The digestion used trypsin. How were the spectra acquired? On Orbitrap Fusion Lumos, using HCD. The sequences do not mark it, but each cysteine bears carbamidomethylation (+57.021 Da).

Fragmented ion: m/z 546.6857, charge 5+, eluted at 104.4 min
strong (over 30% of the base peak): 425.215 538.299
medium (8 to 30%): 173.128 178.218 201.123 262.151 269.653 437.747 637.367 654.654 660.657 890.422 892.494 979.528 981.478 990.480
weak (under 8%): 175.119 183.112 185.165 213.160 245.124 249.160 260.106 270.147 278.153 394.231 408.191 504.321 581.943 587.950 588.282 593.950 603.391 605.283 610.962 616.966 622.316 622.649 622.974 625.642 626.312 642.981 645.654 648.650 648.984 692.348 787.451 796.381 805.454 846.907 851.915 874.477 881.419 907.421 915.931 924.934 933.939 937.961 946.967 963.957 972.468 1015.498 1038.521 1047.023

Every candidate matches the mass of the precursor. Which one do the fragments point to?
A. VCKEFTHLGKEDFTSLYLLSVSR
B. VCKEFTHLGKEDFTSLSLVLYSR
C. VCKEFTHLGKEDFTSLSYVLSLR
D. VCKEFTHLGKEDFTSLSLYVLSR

Best fit: B
Totals of matched b and y ions: 9 for A, 16 for B, 10 for C and 13 for D.

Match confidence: near certain, 99%
Marked peaks: y4 = 538.299, y3 = 425.215, y5 = 637.367, b17-H2O^2+ = 981.478, b17^2+ = 990.480, internal-SL-CO = 173.128, y2 = 262.151, internal-SL = 201.123, y4^2+ = 269.653, b15^2+ = 890.422, b17^3+ = 660.657, y1 = 175.119, internal-LV-CO = 185.165, b2 = 260.106, b18^2+ = 1047.023, b15-H2O^2+ = 881.419, b14^2+ = 846.907, b16^2+ = 946.967, b15^3+ = 593.950, y2-NH3 = 245.124, y3-NH3 = 408.191, internal-LV = 213.160, internal-SL-H2O = 183.112, b8 = 1015.498, b16-H2O^2+ = 937.961, b13^2+ = 796.381